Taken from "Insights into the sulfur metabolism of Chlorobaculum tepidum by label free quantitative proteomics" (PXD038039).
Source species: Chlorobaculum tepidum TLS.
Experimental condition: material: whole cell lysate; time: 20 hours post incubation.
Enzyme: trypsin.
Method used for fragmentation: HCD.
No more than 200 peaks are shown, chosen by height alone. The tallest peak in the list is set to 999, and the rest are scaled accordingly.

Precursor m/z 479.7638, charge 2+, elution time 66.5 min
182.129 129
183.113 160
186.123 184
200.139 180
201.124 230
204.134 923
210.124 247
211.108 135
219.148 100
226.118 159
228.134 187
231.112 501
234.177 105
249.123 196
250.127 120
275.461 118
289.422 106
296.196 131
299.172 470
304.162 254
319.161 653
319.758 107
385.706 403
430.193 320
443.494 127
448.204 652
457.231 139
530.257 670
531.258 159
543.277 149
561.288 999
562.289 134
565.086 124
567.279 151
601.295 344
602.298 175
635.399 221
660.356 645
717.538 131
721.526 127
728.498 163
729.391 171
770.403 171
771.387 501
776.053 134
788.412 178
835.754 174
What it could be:
1) GIQVIEDGK, 0.99
Modifications: none
Chemical formula: C41H71N11O15
Mass error: -0.1 ppm
Intensity explained: 55%
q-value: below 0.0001
Observed mass: 957.513 Da
Order not shown by the fragments: G1-I2, G8-K9
Fragment ions: 561.288 -> y5; 204.134 -> y2; 319.161 -> y3; 448.204 -> y4; 660.356 -> y6; 771.387 -> y7-NH3; 299.172 -> b3; 385.706 -> y7-H2O²⁺; 430.193 -> y4-H2O; 228.134 -> internal-QV; 186.123 -> y2-H2O; 200.139 -> internal-QV-CO; 788.412 -> y7; 770.403 -> y7-H2O; 543.277 -> y5-H2O; 457.231 -> internal-VIED; 562.289 -> y5 iso1